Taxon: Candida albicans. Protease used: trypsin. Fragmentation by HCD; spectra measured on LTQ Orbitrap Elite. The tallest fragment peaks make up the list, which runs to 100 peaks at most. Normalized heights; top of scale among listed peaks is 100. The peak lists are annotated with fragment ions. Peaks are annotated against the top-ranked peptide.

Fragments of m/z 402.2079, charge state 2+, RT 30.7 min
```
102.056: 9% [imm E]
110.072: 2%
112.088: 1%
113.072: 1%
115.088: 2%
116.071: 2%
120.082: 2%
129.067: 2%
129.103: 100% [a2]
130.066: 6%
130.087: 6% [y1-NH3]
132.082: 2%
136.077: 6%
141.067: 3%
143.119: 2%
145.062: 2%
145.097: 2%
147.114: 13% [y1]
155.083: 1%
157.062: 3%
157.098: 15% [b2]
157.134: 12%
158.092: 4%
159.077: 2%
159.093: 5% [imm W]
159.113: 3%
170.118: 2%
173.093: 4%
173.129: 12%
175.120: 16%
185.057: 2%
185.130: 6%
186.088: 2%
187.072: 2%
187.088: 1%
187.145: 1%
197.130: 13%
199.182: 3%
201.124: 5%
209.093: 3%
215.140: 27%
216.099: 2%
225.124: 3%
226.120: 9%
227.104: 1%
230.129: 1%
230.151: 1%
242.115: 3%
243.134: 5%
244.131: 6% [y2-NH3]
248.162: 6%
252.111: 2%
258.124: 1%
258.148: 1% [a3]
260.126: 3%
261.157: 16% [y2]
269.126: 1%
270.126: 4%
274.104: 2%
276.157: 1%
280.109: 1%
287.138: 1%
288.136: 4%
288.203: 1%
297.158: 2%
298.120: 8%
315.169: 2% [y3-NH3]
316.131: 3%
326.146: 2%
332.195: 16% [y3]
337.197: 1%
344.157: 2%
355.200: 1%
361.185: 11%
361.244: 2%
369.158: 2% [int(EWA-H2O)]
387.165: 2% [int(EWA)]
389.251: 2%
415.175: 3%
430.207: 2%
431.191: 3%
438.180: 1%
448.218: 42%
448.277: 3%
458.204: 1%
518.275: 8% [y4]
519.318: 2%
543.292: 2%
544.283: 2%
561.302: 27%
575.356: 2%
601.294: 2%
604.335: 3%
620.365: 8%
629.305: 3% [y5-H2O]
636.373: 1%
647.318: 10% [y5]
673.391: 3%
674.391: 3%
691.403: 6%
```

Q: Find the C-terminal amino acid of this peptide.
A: K, that is, lysine.

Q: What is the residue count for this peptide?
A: The peptide is 7 residues long.

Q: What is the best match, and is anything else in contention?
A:
#1 GVEWANK [99%]